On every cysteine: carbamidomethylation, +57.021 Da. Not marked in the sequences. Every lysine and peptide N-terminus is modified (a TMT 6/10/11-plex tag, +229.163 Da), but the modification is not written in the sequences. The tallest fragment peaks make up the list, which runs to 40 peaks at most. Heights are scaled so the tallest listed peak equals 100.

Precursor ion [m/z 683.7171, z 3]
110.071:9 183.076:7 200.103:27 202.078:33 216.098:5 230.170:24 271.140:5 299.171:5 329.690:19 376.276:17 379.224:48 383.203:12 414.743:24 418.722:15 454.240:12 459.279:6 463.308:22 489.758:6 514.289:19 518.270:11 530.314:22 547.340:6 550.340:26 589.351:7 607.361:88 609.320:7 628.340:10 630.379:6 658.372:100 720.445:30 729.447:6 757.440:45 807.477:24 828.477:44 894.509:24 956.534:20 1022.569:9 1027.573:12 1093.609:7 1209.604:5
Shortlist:
#1 AASAQVAQAQSSLGSSK: almost certain
Mods: only the fixed ones | Elemental formula: C80[13C]8H151N23[15N]2O30 | Monoisotopic mass: 2048.1268 Da | Precursor error: +1.3 ppm | Explained intensity: 70% | Bond coverage: 14 of 16
Ions assigned:
- internal AQ, 200.103
- internal QS, 216.098
- intact tag, 230.170
- internal AQA, 271.140
- internal AQV, 299.171
- y1, 376.276
- b3, 459.279
- y2, 463.308
- b4, 530.314
- y3, 550.340
- y4-H2O, 589.351
- y4, 607.361
- a5, 630.379
- b5, 658.372
- y5, 720.445
- a6, 729.447
- b6, 757.440
- y6, 807.477
- b7, 828.477
- y7, 894.509
- b8, 956.534
- y8, 1022.569
- b9, 1027.573
- y9, 1093.609

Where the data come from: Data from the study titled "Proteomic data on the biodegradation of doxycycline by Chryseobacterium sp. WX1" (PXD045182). The sample under study is from Chryseobacterium sp. P567. Recorded for this sample: strain: WX1; material: cells; time: 24 h; medium: doxycycline degradation medium. Protein digestion was performed with trypsin. Fragmentation was carried out by HCD, with Orbitrap Exploris 480 as the instrument.